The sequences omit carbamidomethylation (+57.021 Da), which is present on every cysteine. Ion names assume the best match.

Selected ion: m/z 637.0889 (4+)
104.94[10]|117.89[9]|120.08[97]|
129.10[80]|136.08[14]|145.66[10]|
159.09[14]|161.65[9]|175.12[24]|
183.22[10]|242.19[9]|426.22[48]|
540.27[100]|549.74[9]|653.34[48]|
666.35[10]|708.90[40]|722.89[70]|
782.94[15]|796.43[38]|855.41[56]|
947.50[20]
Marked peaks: 175.12 -> y(1), 426.22 -> y(4), 540.27 -> y(5), 653.34 -> y(6), 855.41 -> y(8), 242.19 -> b(2), 666.35 -> b(11)^2, 722.89 -> b(12)^2, 796.43 -> b(13)^2, 120.08 -> imm. F, 136.08 -> imm. Y, 159.09 -> imm. W
Best candidate: KLYWLDARLDGLFVSDLNGGHR (90%)
Chemical formula: C116H177N33O32 | Error: +1.1 ppm | Matched intensity: 71% | Cleavages seen: 9 of 21 | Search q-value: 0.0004 | From protein: Low-density lipoprotein receptor-related protein 2 (LRP2, P98164) | Location: 3283-3304 | Organism: Homo sapiens

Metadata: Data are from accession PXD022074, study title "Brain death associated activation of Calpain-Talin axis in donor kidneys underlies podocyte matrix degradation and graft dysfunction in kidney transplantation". Sample species: Homo sapiens. The sample: run type: fraction series; material: kidney cortex biopsy, pooled; fraction: gel slice 01. The digesting enzyme was trypsin. Acquisition was done on Q Exactive HF.